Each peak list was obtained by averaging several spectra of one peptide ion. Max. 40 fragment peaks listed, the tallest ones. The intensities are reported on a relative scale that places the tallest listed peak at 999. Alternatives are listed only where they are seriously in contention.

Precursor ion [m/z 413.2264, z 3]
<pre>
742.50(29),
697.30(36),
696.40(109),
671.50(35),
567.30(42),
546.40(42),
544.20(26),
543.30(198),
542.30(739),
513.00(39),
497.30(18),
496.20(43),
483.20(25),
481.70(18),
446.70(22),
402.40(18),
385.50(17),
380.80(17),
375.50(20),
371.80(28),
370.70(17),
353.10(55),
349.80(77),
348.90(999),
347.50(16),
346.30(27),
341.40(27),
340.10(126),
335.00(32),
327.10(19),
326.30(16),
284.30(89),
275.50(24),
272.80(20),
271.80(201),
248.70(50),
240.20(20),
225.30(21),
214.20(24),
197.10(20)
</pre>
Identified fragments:
197.10	b2-NH3
214.20	b2
248.70	b5++
271.80	y5++
284.30	b6++
346.30	y3
348.90	b7++
371.80	y7++
446.70	b9++
496.20	b5
497.30	b5 iso1
513.00	y10++
542.30	y5
543.30	y5 iso1
546.40	b11++
567.30	b6
671.50	y6
696.40	b7
697.30	b7 iso1
742.50	y7
Candidates, best first:
1. GRPGQAEPVAQK, 0.99
PTMs: none; Calculated mass: 1236.6575 Da; Explained intensity: 82%; Cleavages seen: 6 of 11; Protein's organism: Escherichia coli; Stretches of unproven order: G1-R2, P3-Q5, P8-V9, A10-Q11

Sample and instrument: The material is from Escherichia coli. The data were collected using CID fragmentation. Fragment tolerance: 0.5 m/z.